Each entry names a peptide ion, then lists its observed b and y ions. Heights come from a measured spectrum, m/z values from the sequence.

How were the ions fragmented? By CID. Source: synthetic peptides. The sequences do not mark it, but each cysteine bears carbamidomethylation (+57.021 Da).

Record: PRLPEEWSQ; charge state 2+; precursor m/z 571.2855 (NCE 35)
peak(234.108, 33) [y2]
peak(254.161, 17) [b2]
peak(361.695, 1) [b6++]
peak(367.245, 15) [b3]
peak(420.188, 18) [y3]
peak(454.735, 16) [b7++]
peak(464.298, 6) [b4]
peak(498.251, 100) [b8++]
peak(522.759, 2) [y8++]
peak(549.230, 18) [y4]
peak(593.341, 19) [b5]
peak(678.273, 3) [y5]
peak(722.383, 42) [b6]
peak(775.326, 16) [y6]
peak(888.410, 13) [y7]
peak(908.462, 79) [b7]
peak(995.495, 59) [b8]

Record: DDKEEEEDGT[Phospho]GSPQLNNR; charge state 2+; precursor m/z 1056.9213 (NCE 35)
peak(359.156, 1) [b3]
peak(403.205, 6) [y3]
peak(488.199, 3) [b4]
peak(516.289, 8) [y4]
peak(617.241, 4) [b5]
peak(644.347, 3) [y5]
peak(741.400, 64) [y6]
peak(746.284, 5) [b6]
peak(813.326, 1) [y14++]
peak(828.432, 7) [y7]
peak(875.326, 8) [b7]
peak(885.454, 39) [y8]
peak(912.844, 1) [b16++]
peak(941.894, 19) [y16++]
peak(969.865, 3) [b17++]
peak(990.353, 70) [b8]
peak(999.408, 100) [y17++]
peak(1123.489, 20) [y10]
peak(1228.389, 2) [b10]
peak(1238.516, 8) [y11]
peak(1285.410, 1) [b11]
peak(1367.559, 1) [y12]
peak(1372.442, 5) [b12]
peak(1496.601, 2) [y13]
peak(1597.554, 1) [b14]
peak(1625.644, 2) [y14]
peak(1710.638, 2) [b15]
peak(1754.687, 1) [y15]
peak(1824.681, 2) [b16]

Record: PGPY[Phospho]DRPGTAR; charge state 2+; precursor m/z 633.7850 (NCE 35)
peak(495.164, 1) [b4]
peak(501.278, 11) [y5]
peak(508.221, 1) [y8++]
peak(556.748, 12) [y9++]
peak(585.259, 100) [y10++]
peak(610.191, 15) [b5]
peak(657.379, 9) [y6]
peak(766.292, 6) [b6]
peak(1092.451, 2) [b10]

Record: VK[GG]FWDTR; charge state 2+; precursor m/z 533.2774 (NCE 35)
peak(175.119, 4) [y1]
peak(276.167, 100) [y2]
peak(342.214, 20) [b2]
peak(391.194, 9) [y3]
peak(395.698, 2) [b5++]
peak(446.222, 4) [b6++]
peak(483.743, 20) [y6++]
peak(489.282, 15) [b3]
peak(577.273, 16) [y4]
peak(675.361, 6) [b4]
peak(724.341, 85) [y5]
peak(790.388, 71) [b5]
peak(891.436, 2) [b6]
peak(966.479, 1) [y6]

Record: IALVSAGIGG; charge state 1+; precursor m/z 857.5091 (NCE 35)
peak(374.203, 1) [y5]
peak(397.281, 2) [b4]
peak(461.235, 8) [y6]
peak(484.313, 2) [b5]
peak(555.350, 10) [b6]
peak(560.304, 5) [y7]
peak(612.372, 32) [b7]
peak(673.388, 9) [y8]
peak(725.456, 100) [b8]
peak(744.425, 2) [y9]
peak(782.477, 30) [b9]

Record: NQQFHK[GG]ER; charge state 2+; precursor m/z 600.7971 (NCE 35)
peak(175.119, 7) [y1]
peak(243.109, 24) [b2]
peak(304.162, 26) [y2]
peak(342.183, 10) [y4++]
peak(371.167, 28) [b3]
peak(415.717, 6) [y5++]
peak(449.220, 2) [b6++]
peak(479.746, 14) [y6++]
peak(513.741, 17) [b7++]
peak(518.236, 31) [b4]
peak(543.776, 83) [y7++]
peak(546.299, 67) [y3]
peak(655.295, 25) [b5]
peak(683.358, 100) [y4]
peak(830.427, 91) [y5]
peak(897.433, 16) [b6]
peak(958.485, 49) [y6]
peak(1026.475, 20) [b7]

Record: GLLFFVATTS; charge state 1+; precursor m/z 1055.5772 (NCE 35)
peak(478.251, 2) [y5]
peak(578.334, 9) [b5]
peak(625.319, 5) [y6]
peak(677.402, 30) [b6]
peak(748.439, 47) [b7]
peak(772.388, 5) [y7]
peak(849.487, 67) [b8]
peak(885.472, 5) [y8]
peak(950.535, 100) [b9]

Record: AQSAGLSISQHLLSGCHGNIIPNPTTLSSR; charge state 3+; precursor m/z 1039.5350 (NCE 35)
peak(349.183, 1) [y3]
peak(462.267, 1) [y4]
peak(528.278, 1) [b6]
peak(563.315, 1) [y5]
peak(597.317, 3) [b12++]
peak(725.886, 2) [b15++]
peak(728.394, 1) [b8]
peak(753.905, 3) [y14++]
peak(761.415, 11) [y7]
peak(862.431, 6) [y16++]
peak(874.431, 6) [b17++]
peak(875.458, 4) [y8]
peak(902.942, 4) [b18++]
peak(905.947, 16) [y17++]
peak(959.963, 19) [b19++]
peak(962.489, 13) [y18++]
peak(972.511, 100) [y9]
peak(1016.505, 38) [b20++]
peak(1019.031, 11) [y19++]
peak(1073.047, 72) [b21++]
peak(1080.543, 4) [b11]
peak(1085.595, 26) [y10]
peak(1087.560, 19) [y20++]
peak(1121.573, 1) [b22++]
peak(1151.590, 6) [y21++]
peak(1178.595, 9) [b23++]
peak(1193.627, 6) [b12]
peak(1195.106, 53) [y22++]
peak(1198.679, 7) [y11]
peak(1251.648, 22) [y23++]
peak(1277.645, 2) [b25++]
peak(1295.164, 54) [y24++]
peak(1306.711, 10) [b13]
peak(1312.722, 4) [y12]
peak(1328.169, 2) [b26++]
peak(1351.706, 11) [y25++]
peak(1369.743, 10) [y13]
peak(1380.217, 30) [y26++]
peak(1384.711, 2) [b27++]
peak(1393.743, 4) [b14]
peak(1415.735, 9) [y27++]
peak(1450.765, 6) [b15]
peak(1459.251, 30) [y28++]
peak(1610.796, 2) [b16]
peak(1810.886, 2) [y17]

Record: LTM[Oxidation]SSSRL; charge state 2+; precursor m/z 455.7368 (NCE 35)
peak(215.139, 38) [b2]
peak(288.203, 3) [y2]
peak(348.671, 83) [y6++]
peak(362.174, 9) [b3]
peak(375.235, 20) [y3]
peak(390.189, 44) [b7++]
peak(399.195, 69) [y7++]
peak(449.206, 15) [b4]
peak(462.267, 17) [y4]
peak(536.238, 3) [b5]
peak(549.299, 78) [y5]
peak(623.271, 2) [b6]
peak(696.334, 100) [y6]
peak(779.372, 7) [b7]
peak(797.382, 13) [y7]